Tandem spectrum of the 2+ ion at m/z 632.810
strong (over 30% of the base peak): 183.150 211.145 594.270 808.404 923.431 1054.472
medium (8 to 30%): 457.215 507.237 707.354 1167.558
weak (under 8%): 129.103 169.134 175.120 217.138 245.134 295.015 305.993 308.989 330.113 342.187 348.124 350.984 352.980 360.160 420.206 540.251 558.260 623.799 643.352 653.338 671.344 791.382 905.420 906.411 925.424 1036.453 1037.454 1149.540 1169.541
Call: PLMDTLSSMNR
ID confidence: high
Close rivals: -
Chemical formula: C51H89N15O18S2
Calculated mass: 1263.5951 Da
Taxon: Homo sapiens
Assigned peaks:
175.120: y1
183.150: a2
211.145: b2
217.138: LM-CO internal
245.134: LM internal
330.113: MDT-H2O internal
342.187: b3
348.124: MDT internal
360.160: LMD internal
420.206: y3
457.215: b4
507.237: y4
540.251: b5-H2O
558.260: b5
594.270: y5
623.799: prec-H2O(2+)
643.352: a6
653.338: b6-H2O
671.344: b6
707.354: y6
791.382: y7-NH3
808.404: y7
905.420: y8-H2O
906.411: y8-NH3
923.431: y8
1036.453: y9-H2O
1037.454: y9-NH3
1054.472: y9
1149.540: y10-H2O
1167.558: y10

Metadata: The sample under study is from Homo sapiens. Fragmentation mode: HCD.